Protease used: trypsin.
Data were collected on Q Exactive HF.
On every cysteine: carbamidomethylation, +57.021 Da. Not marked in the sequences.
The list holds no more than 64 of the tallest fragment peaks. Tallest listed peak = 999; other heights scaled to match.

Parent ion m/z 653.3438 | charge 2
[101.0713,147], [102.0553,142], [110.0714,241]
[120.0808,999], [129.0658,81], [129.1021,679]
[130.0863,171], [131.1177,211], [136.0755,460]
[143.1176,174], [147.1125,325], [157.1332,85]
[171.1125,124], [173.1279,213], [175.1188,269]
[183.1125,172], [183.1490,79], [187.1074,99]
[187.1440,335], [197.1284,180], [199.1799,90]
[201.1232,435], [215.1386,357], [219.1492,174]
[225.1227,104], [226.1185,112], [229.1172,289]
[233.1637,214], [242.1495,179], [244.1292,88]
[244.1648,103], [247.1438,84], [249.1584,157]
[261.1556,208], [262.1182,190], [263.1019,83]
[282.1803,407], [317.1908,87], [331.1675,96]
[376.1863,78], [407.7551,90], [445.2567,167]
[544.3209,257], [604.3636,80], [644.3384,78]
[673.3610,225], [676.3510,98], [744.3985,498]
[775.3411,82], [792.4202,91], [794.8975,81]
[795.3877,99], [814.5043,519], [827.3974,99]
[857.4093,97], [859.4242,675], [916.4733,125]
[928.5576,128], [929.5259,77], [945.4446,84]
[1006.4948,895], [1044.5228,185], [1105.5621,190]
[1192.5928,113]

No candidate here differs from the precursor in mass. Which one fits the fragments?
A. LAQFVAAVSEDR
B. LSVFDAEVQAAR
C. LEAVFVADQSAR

The answer is B, LSVFDAEVQAAR.

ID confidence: 99%
Peak identities: y(1) (175.1188) | y(3) (317.1908) | y(5) (544.3209) | y(6) (673.3610) | y(7) (744.3985) | y(8) (859.4242) | y(9) (1006.4948) | y(10) (1105.5621) | y(11) (1192.5928) | b(2) (201.1232) | b(2)-H2O (183.1125) | b(3)-H2O (282.1803) | a(2) (173.1279) | prec-H2O 2+ (644.3384) | SV internal (187.1074) | VF-CO internal (219.1492) | EV internal (229.1172) | VF internal (247.1438) | FD internal (263.1019) | immonium Q (101.0713) | immonium E (102.0553) | immonium F (120.0808)
Likely co-fragmented peptide: LFDHFDIGVNK, charge 2, m/z 652.84; its peaks: y(1) (147.1125) | y(2) (261.1556) | b(3) (376.1863) | b(6) (775.3411) | y(7) (792.4202) | b(8) (945.4446)